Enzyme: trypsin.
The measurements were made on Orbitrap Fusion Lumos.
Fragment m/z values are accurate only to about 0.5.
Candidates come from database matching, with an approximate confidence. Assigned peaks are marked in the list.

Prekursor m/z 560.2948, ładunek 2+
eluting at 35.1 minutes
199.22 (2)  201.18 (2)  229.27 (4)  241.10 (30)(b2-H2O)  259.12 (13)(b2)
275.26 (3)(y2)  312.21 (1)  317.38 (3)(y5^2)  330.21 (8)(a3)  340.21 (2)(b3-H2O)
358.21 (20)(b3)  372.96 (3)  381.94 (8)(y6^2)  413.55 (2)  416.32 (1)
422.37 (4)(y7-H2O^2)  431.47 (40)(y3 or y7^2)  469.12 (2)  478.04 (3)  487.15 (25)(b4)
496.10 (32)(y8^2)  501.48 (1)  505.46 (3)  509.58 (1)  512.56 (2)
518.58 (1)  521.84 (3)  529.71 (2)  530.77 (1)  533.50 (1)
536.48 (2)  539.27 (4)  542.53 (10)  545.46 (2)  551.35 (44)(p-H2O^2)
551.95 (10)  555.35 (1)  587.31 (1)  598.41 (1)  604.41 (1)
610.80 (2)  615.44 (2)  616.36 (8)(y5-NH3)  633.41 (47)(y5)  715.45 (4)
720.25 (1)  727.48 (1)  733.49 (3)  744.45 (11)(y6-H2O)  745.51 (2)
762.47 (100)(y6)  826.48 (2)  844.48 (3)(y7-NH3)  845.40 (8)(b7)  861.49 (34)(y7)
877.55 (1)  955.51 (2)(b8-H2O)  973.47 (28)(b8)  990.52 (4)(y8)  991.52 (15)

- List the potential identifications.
  [Acetyl]-SEVEAMRKK
Match probability: 99%

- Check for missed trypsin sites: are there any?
  The sequence shows 2: after R7 and K8.

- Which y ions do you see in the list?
  y2, y5, y6, y7 and y8.

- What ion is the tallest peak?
  m/z 762.47: y6, the last 6 residues (EAMRKK), charge 1+.